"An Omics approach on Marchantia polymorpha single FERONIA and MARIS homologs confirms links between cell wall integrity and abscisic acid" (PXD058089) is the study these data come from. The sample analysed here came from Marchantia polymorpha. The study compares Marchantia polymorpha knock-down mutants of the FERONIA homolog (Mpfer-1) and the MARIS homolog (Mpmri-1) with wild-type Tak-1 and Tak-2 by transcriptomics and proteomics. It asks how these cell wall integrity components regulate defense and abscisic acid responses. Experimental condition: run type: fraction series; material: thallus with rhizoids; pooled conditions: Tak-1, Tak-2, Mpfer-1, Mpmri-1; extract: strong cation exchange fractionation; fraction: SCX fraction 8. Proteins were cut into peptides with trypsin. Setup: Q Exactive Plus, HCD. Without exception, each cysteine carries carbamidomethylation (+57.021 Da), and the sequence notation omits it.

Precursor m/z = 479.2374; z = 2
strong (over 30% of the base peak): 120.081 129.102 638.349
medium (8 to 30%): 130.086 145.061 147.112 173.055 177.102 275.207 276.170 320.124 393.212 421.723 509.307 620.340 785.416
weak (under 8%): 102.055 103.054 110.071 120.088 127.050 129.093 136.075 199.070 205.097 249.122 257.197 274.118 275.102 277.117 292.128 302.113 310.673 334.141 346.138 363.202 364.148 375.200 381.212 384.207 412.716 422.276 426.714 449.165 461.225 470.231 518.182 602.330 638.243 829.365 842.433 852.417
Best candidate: N[Deamidated]GFESFKK
Estimated confidence: 0.99
Runners-up: none found
Modifications: deamidation on N1
Theoretical neutral mass: 956.4603 Da
Matched intensity: 92%
Bond coverage: 7 of 7
Observed mass: 956.460 Da
Peak identities: 102.055 = immonium E, 120.081 = immonium F, 129.102 = y1-H2O+, 130.086 = y1-NH3+, 145.061 = a2+, 147.112 = y1+, 173.055 = b2+, 177.102 = internal GF-CO, 205.097 = internal GF, 249.122 = internal FE-CO, 257.197 = y2-H2O+, 275.207 = y2+, 276.170 = internal FK, 277.117 = internal FE, 292.128 = a3+, 302.113 = b3-H2O+, 310.673 = y5-H2O++, 320.124 = b3+, 334.141 = internal GFE, 346.138 = internal FES-H2O, 363.202 = internal SFK, 364.148 = internal FES, 384.207 = y6-H2O++, 393.212 = y6++, 412.716 = y7-H2O++, 421.723 = y7++, 422.276 = y3+, 449.165 = b4+, 470.231 = p-H2O++, 509.307 = y4+, 518.182 = b5-H2O+, 620.340 = y5-H2O+, 638.349 = y5+, 785.416 = y6+, 842.433 = y7+